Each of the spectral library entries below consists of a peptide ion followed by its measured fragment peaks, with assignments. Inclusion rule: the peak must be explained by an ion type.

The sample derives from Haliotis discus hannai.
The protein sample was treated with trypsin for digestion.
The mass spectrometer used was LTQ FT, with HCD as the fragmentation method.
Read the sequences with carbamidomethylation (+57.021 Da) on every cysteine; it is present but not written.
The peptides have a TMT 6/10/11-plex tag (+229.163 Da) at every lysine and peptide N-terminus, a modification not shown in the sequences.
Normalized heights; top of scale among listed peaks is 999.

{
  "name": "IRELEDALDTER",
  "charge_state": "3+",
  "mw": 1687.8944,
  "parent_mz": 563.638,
  "data": [[158.092,172,"y1-NH3"],[175.119,750,"y1"],[230.170,999,"cleaved tag"],[250.181,88,"b2++"],[287.134,73,"y2-NH3"],[314.702,103,"b3++"],[371.244,71,"b4++"],[388.182,64,"y3-NH3"],[405.209,675,"y3"],[435.766,268,"b5++"],[482.329,97,"b2-NH3"],[493.280,989,"b6++"],[520.236,133,"y4"],[528.798,113,"b7++"],[611.371,442,"b3-NH3"],[633.320,108,"y5"],[642.852,178,"b9++"],[704.356,874,"y6"],[724.455,171,"b4-NH3"],[819.384,169,"y7"]]
}
Match confidence: 0.99

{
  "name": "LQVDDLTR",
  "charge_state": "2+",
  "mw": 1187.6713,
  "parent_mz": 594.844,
  "data": [[158.092,190,"y1-NH3"],[175.119,769,"y1"],[215.139,43,"internal LT"],[230.170,999,"cleaved tag"],[259.140,216,"y2-NH3"],[276.166,85,"y2"],[315.259,201,"a1"],[343.254,380,"b1"],[389.250,811,"y3"],[443.317,54,"a2"],[471.313,492,"b2"],[487.250,46,"y4-NH3"],[504.277,850,"y4"],[542.385,94,"a3"],[570.380,212,"b3"],[602.277,61,"y5-NH3"],[619.304,342,"y5"],[685.408,357,"b4"],[718.372,57,"y6"],[800.434,633,"b5"],[846.428,80,"y7"],[913.517,102,"b6"]]
}
Match confidence: 0.99

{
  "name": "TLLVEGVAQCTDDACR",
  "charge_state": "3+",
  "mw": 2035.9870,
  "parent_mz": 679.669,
  "data": [[133.043,129,"immonium C(cam)"],[158.092,180,"y1-NH3"],[175.119,910,"y1"],[200.103,96,"internal AQ"],[230.170,712,"cleaved tag"],[262.085,94,"internal CT"],[318.122,115,"y2-NH3"],[331.217,144,"b1"],[335.149,80,"y2"],[406.186,484,"y3"],[444.302,390,"b2"],[504.187,81,"y4-NH3"],[521.213,352,"y4"],[529.391,85,"a3"],[557.385,954,"b3"],[636.240,190,"y5"],[656.454,589,"b4"],[737.287,273,"y6"],[785.495,267,"b5"],[842.517,999,"b6"],[897.318,317,"y7"],[941.586,124,"b7"],[1008.351,146,"y8-NH3"],[1025.378,107,"y8"],[1096.414,176,"y9"]]
}
Match confidence: 0.99

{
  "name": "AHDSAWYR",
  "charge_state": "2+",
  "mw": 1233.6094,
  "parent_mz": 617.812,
  "data": [[136.076,188,"immonium Y"],[158.092,165,"y1-NH3"],[159.092,482,"immonium W"],[175.119,650,"y1"],[230.170,999,"cleaved tag"],[253.093,90,"internal HD"],[273.212,193,"a1"],[301.207,278,"b1"],[311.661,100,"b4-H2O++"],[320.666,121,"b4++"],[321.155,242,"y2-NH3"],[338.182,69,"y2"],[347.179,79,"b5-H2O++"],[356.184,81,"b5++"],[411.162,59,"internal HDSA"],[438.266,144,"b2"],[507.234,63,"y3-NH3"],[553.292,463,"b3"],[640.325,215,"b4"],[682.330,770,"y5"],[711.362,396,"b5"],[797.356,152,"y6"],[869.446,95,"a6"],[897.443,91,"b6"],[934.414,100,"y7"]]
}
Match confidence: 0.99